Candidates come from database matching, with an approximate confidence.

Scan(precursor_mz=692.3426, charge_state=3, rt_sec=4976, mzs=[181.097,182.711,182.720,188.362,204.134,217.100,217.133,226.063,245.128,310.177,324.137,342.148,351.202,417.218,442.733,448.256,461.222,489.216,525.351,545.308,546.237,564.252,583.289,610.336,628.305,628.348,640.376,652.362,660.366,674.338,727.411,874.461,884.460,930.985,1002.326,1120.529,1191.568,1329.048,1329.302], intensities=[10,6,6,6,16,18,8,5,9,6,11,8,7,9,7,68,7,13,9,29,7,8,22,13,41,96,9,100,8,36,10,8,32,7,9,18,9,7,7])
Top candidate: RVVAVDSYDDAPAQQVADR (prob. 0.90)
Modifications: none; Theoretical neutral mass: 2074.0079 Da; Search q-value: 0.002; Species: Chlorobaculum tepidum; Precursor neutral mass: 2074.006 Da; Cleavage: one end was not made by the enzyme
Ions assigned:
m/z 181.097: y3++
m/z 442.733: y8++
m/z 525.351: b5+
m/z 640.376: b6+
m/z 727.411: b7+
m/z 884.460: y8+
m/z 1120.529: b10+
m/z 1191.568: b11+

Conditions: The sample material stems from Chlorobaculum tepidum TLS. Lysis in S-TRAP buffer, TCEP/IAA, S-TRAP digestion, C18 desalting; nanoLC (C18, 45 min gradient for globules, 180 min for cells) on Orbitrap Fusion Lumos, DDA, HCD. The digesting enzyme was trypsin. The technique used to fragment the peptides was HCD.